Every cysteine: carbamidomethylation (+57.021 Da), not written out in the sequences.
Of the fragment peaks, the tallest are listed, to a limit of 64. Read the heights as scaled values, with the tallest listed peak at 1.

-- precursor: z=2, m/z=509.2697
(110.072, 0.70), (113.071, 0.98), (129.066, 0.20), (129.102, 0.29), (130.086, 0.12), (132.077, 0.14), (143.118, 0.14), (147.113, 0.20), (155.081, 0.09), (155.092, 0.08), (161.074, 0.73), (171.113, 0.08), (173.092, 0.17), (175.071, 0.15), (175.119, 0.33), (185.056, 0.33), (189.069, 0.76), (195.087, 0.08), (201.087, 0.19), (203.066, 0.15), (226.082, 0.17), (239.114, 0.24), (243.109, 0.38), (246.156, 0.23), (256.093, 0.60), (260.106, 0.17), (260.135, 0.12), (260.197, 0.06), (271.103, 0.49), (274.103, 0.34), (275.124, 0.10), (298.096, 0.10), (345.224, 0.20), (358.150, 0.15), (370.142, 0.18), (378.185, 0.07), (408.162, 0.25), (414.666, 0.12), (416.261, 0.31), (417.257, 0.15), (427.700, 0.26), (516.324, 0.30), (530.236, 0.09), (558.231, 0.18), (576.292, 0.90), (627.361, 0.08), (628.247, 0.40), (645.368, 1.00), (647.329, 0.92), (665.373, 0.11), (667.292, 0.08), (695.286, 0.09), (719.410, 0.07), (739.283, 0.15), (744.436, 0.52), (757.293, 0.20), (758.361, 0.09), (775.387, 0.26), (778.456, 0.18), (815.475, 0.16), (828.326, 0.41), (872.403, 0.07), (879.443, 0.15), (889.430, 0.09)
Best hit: DSAVEVK[GG]R [very strong, 99%]
PTMs: a diglycine remnant of ubiquitin on K7
Elemental formula: C41H72N14O16
Calculated mass: 1016.5251 Da
Mass error: -0.2 ppm
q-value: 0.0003
Species: Phaffia rhodozyma
Neutral mass: 1016.525 Da
Residues the ladder does not order: D1-S2
Peak assignments: 175.071: a2; 175.119: y1; 185.056: b2-H2O; 203.066: b2; 256.093: b3-H2O; 274.103: b3; 417.257: y2; 516.324: y3; 627.361: y4-H2O; 645.368: y4; 744.436: y5; 815.475: y6

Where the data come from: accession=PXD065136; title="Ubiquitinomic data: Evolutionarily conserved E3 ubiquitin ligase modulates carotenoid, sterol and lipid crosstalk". Derived from Phaffia rhodozyma. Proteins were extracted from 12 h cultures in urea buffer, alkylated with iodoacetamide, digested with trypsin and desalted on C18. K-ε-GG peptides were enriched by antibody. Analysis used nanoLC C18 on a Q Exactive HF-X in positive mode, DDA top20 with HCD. Conditions of this sample: strain: CBS 6938; material: cells; time: 12 h culture; extract: K-ε-GG ubiquitin remnant peptide enrichment. Proteolytic enzyme: trypsin. Instrument = Q Exactive HF-X; fragmentation = HCD.